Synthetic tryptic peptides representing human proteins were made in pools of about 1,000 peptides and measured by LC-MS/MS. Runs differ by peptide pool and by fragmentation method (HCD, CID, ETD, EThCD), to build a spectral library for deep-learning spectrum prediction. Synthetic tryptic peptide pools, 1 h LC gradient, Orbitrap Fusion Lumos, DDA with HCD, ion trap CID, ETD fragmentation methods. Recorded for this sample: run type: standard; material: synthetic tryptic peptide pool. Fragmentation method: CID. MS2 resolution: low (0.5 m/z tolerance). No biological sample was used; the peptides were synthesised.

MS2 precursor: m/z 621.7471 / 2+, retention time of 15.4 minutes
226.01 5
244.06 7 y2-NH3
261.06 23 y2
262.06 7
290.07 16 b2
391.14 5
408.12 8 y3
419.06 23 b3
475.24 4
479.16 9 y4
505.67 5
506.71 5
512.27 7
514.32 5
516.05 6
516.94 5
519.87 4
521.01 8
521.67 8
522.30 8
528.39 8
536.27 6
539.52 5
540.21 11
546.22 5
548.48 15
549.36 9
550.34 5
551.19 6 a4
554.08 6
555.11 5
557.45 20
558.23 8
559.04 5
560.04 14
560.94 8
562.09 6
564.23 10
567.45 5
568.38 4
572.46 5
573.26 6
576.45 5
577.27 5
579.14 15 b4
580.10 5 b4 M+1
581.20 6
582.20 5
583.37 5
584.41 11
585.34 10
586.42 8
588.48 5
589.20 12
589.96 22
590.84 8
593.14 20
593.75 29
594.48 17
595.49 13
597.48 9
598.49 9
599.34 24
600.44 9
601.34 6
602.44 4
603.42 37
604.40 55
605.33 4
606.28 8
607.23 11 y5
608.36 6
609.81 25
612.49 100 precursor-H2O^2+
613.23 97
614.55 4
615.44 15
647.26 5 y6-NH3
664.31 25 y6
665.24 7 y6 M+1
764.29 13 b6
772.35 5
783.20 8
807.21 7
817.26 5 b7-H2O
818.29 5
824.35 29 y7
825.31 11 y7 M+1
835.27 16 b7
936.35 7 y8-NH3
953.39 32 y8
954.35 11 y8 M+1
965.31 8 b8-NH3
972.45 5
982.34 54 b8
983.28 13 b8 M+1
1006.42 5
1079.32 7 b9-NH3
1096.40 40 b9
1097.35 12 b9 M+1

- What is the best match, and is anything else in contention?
  C(+57.02)EEC(+57.02)GKAFNQ (prob. 99%)

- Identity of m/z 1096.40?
  Ion b9 is the peak at m/z 1096.40: the first 9 residues (CEECGKAFN), charge 1+.

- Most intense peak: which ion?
  The peak at m/z 612.49 belongs to precursor-H2O^2+, i.e. the whole peptide after loss of water.

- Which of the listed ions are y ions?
  y2, y3, y4, y5, y6, y7 and y8.